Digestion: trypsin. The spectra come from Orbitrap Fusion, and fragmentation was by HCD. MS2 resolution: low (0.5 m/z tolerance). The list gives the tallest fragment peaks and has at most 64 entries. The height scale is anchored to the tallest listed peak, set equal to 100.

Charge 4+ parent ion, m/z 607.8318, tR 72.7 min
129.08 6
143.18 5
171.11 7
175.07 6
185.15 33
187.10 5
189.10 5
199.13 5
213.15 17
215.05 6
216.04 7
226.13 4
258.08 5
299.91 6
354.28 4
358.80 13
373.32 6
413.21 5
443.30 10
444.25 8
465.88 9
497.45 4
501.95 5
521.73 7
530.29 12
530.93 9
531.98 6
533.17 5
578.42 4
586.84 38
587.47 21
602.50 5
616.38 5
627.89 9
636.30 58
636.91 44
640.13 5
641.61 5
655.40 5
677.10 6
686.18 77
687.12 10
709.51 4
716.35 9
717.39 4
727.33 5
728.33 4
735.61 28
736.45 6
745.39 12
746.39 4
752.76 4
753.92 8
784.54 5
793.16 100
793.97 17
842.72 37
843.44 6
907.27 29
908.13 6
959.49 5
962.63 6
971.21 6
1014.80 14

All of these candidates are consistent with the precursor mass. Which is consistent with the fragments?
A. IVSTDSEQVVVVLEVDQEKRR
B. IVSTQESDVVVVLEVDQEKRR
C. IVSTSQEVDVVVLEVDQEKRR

C, peptide IVSTSQEVDVVVLEVDQEKRR. Matched b and y ions: 16 for A, 18 for B and 21 for C.

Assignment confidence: 99%
Labelled peaks:
m/z 175.07: y1+
m/z 716.35: y5+
m/z 358.80: y5++
m/z 465.88: y7++
m/z 586.84: y9++
m/z 636.30: y10++
m/z 686.18: y11++
m/z 735.61: y12++
m/z 793.16: y13++
m/z 842.72: y14++
m/z 907.27: y15++
m/z 971.21: y16++
m/z 1014.80: y17++
m/z 213.15: b2+
m/z 616.38: b6+
m/z 745.39: b7+
m/z 959.49: b9+
m/z 185.15: a2+
m/z 717.39: y5+ 13C
m/z 746.39: b7+ 13C